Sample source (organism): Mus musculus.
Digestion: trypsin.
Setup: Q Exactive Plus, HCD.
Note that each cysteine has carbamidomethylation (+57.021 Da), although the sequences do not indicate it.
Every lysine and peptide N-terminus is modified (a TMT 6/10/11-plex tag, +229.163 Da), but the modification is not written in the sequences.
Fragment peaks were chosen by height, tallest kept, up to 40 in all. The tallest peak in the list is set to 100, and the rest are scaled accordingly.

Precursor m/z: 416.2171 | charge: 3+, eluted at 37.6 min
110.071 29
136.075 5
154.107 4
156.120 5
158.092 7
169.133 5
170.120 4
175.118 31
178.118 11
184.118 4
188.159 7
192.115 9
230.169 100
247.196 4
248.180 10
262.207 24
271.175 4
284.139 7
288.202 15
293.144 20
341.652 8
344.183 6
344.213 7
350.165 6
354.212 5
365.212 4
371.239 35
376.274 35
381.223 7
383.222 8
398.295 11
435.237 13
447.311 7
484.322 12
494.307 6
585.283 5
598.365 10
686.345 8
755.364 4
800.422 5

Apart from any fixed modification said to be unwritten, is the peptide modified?
Yes, it bears oxidation on H1 and oxidation on M6.

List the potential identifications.
H(+15.99)SDNIM(+15.99)IR - probable, 90%

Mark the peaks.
[(230.169, "tag ion"), (371.239, "y3-CH4SO"), (175.118, "y1"), (110.071, "imm(H)"), (293.144, "b3(2+)"), (288.202, "y2"), (435.237, "y3"), (484.322, "y4-CH4SO"), (598.365, "y5-CH4SO"), (192.115, "b1(2+)"), (341.652, "b4-NH3(2+)"), (383.222, "b1"), (158.092, "y1-NH3"), (284.139, "b3-H2O(2+)"), (350.165, "b4(2+)"), (585.283, "b3"), (800.422, "y7-CH4SO"), (271.175, "y2-NH3")]

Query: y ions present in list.
y1, y2 and y3.